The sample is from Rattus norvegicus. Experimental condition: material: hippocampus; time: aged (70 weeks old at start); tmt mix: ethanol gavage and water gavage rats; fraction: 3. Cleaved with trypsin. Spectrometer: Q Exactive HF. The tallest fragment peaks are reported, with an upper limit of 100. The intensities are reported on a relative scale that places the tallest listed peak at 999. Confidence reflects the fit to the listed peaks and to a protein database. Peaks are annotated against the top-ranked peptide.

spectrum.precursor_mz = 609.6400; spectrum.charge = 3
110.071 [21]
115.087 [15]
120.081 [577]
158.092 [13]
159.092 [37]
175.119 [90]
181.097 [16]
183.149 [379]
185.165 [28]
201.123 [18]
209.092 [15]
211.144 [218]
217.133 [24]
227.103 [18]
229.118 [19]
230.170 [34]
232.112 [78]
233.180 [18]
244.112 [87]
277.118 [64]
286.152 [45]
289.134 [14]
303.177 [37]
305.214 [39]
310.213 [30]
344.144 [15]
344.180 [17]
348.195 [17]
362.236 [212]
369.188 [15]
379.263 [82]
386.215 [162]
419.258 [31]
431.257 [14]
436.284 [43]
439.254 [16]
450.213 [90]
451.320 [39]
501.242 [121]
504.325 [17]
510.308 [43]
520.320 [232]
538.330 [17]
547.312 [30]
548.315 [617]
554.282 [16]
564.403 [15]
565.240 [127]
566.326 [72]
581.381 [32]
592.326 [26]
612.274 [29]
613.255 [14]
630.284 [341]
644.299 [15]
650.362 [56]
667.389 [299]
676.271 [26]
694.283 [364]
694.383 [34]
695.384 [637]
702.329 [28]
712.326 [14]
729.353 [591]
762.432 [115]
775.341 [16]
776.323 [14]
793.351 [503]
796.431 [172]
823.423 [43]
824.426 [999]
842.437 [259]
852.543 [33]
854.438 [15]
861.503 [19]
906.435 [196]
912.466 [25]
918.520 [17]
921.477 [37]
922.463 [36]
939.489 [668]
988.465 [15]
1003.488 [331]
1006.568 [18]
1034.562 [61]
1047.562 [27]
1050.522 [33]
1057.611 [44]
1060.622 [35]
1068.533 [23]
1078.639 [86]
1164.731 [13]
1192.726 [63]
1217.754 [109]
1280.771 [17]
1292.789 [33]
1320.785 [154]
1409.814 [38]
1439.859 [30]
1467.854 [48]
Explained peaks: [(175.119, "y1"), (303.177, "y2"), (450.213, "y3"), (565.240, "y4"), (694.283, "y5"), (793.351, "y6"), (906.435, "y7"), (1003.488, "y8"), (362.236, "b1"), (548.315, "b2"), (695.384, "b3"), (824.426, "b4"), (921.477, "b5"), (1034.562, "b6"), (158.092, "y1-NH3"), (286.152, "y2-NH3"), (386.215, "y3-CH4SO"), (501.242, "y4-CH4SO"), (630.284, "y5-CH4SO"), (676.271, "y5-H2O"), (729.353, "y6-CH4SO"), (775.341, "y6-H2O"), (776.323, "y6-NH3"), (842.437, "y7-CH4SO"), (939.489, "y8-CH4SO"), (1068.533, "y9-CH4SO"), (520.320, "a2"), (667.389, "a3"), (796.431, "a4"), (1006.568, "a6"), (183.149, "internal-PL-CO"), (201.123, "internal-VE-CO"), (209.092, "internal-EP-H2O"), (211.144, "internal-PL"), (227.103, "internal-EP"), (229.118, "internal-VE"), (277.118, "internal-FE"), (310.213, "internal-PLV"), (344.144, "internal-VED"), (439.254, "internal-EPLV"), (554.282, "internal-PLVED"), (120.081, "imm(F)"), (159.092, "imm(W)"), (305.214, "tag ion")]
Potential peptides: {"[TMTpro]-GWFEPLVEDM[Oxidation]QR": 0.99}
PTMs: a TMTpro tag on the N-terminus and oxidation on M10
Elemental formula: C76[13C]7H124N18[15N]2O24S
Precursor mass error: -0.7 ppm
Intensity explained: 81%
Cleavages seen: 11 of 11